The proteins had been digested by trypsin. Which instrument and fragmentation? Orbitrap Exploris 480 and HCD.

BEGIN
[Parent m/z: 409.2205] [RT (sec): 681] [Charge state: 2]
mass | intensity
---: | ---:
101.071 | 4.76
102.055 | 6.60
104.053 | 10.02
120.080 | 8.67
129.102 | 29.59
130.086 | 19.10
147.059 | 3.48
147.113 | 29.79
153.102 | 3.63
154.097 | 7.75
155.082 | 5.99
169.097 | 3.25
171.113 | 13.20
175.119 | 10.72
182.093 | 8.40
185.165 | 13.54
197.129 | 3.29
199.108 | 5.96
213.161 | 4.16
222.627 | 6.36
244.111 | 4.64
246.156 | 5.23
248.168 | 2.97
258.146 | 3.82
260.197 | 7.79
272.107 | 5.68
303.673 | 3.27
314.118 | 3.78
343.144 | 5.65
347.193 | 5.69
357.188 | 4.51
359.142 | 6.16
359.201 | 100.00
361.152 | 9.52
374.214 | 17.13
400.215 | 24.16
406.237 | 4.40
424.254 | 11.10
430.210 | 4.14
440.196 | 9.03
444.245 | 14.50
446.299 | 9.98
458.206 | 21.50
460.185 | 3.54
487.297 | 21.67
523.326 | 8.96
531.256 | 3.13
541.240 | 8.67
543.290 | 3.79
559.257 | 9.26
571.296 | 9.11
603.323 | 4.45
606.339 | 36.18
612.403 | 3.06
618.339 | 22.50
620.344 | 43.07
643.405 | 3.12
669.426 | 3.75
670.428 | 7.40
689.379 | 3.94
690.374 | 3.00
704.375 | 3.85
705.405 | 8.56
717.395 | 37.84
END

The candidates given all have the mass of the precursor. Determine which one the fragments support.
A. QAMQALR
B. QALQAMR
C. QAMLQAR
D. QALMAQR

Select C (QAMLQAR).

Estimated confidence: secure
Peak annotations:
precursor-H2O 2+	400.215
y5	618.339
y4	487.297
y3	374.214
y1	175.119
M immonium	104.053
b2-H2O	182.093
y2	246.156
a1	101.071
y3-NH3	357.188
y6	689.379
b3-NH3	314.118